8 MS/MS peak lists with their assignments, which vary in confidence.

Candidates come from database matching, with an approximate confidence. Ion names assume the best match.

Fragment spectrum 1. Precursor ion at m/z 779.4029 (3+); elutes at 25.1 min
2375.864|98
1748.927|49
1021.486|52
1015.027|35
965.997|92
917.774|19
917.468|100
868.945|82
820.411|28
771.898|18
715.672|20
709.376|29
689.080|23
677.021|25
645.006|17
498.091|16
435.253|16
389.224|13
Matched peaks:
y11	1021.486
y16^2+	771.898
y17^2+	820.411
y18^2+	868.945
y19^2+	917.468
y20^2+	965.997
Interpretation: NPPPPPPPPPAKQGSDASAVATDK (90%)
Precursor error: +2.6 ppm

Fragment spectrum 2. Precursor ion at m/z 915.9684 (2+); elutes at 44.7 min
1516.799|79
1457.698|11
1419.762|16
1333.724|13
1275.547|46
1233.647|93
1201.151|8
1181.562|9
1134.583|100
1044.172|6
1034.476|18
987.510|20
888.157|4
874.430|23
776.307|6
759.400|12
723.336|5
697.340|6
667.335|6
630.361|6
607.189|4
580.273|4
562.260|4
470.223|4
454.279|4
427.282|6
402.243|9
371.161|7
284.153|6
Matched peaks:
y4	402.243
y6	630.361
y7	759.400
y8	874.430
y9	987.510
y10	1134.583
y11	1233.647
y13	1419.762
y14	1516.799
b7	697.340
b6-H2O	580.273
Interpretation: ENAPSVVFIDELDAVGR (99%)
Precursor error: +3.4 ppm

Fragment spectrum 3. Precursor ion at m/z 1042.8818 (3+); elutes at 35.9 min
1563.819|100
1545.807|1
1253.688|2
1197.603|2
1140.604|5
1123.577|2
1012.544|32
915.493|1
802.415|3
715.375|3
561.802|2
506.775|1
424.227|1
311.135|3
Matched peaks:
b14	1563.819
b14-H2O	1545.807
Interpretation: QFSAEEISSMVLIKM[+15.9949]REIAEAFLGSPVK (35%); else QFSAEEISSM[+15.9949]VLIKMREIAEAFLGSPVK (25%)

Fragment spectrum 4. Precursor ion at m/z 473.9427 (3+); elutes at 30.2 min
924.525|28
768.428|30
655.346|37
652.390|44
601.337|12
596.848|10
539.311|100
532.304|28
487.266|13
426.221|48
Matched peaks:
y3	426.221
y4	539.311
y5	652.390
y9^2+	532.304
b6	655.346
b7	768.428
Interpretation: DLKPSNLLINHR (90%)
Precursor error: +4.8 ppm

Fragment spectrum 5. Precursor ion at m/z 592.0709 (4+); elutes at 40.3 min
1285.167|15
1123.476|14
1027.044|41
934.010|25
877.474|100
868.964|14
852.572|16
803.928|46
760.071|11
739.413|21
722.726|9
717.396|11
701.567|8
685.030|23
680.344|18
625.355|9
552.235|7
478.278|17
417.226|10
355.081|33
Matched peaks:
y4	478.278
y6	680.344
y11^2+	625.355
y13^2+	739.413
y14^2+	803.928
y15^2+	877.474
y16^2+	934.010
y18^2+	1027.044
y18^3+	685.030
y19^3+	722.726
y15-NH3^2+	868.964
Interpretation: AQLGEIFELDRATLKSDGVFR (90%)
Precursor error: +4.5 ppm | Species: Arabidopsis thaliana

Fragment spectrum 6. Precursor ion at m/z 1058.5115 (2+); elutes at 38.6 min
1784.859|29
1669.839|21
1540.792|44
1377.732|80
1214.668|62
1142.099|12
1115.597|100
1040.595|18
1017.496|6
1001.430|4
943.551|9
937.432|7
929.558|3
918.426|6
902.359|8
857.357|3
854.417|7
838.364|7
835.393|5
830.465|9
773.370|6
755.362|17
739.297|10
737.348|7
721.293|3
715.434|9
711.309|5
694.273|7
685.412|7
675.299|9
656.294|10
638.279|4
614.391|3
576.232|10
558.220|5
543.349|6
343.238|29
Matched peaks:
y3	343.238
y5	543.349
y6	614.391
y7	715.434
y8	830.465
y9	943.551
y11	1115.597
y12	1214.668
y13	1377.732
y14	1540.792
y15	1669.839
y16	1784.859
b5	576.232
b6	739.297
b7	902.359
b8	1001.430
b5-H2O	558.220
b6-CH4SO	675.299
b6-H2O	721.293
b7-CH4SO	838.364
b8-CH4SO	937.432
Interpretation: AM[+15.9949]LDEYYVGDIDTATVPVK (99%)
Precursor error: +0.1 ppm | Species: Arabidopsis thaliana

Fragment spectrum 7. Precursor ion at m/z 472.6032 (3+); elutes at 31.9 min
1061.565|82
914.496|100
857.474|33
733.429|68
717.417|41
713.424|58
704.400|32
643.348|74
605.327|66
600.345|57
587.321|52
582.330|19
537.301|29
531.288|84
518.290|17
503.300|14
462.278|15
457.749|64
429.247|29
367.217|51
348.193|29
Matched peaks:
y4	518.290
y7	857.474
y7^2+	429.247
y8	914.496
y8^2+	457.749
y9	1061.565
y9^2+	531.288
y11-NH3^2+	643.348
PNKLE internal	582.330
Interpretation: IQIFGPNKLEEK (70%); else LQIFGPNKLEEK (20%)

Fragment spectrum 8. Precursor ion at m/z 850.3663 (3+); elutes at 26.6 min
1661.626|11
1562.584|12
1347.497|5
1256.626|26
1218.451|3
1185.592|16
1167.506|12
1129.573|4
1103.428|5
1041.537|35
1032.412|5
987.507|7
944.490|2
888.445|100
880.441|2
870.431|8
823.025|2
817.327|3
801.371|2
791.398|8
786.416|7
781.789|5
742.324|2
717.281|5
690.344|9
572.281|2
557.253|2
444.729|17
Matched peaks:
y6	690.344
y7	791.398
y8	888.445
y8^2+	444.729
y9	987.507
y21^2+	1167.506
b9	1032.412
b13^2+	717.281
b14	1562.584
b14^2+	781.789
b15	1661.626
y8-H2O	870.431
Interpretation: SQDDDDDKLGNDDEVPTTQEQGK (90%)
Precursor error: +3.4 ppm | Species: Arabidopsis thaliana

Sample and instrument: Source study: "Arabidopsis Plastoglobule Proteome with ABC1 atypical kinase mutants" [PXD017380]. The origin of the sample is Arabidopsis thaliana. Proteolytic enzyme: trypsin. Acquired on Q Exactive.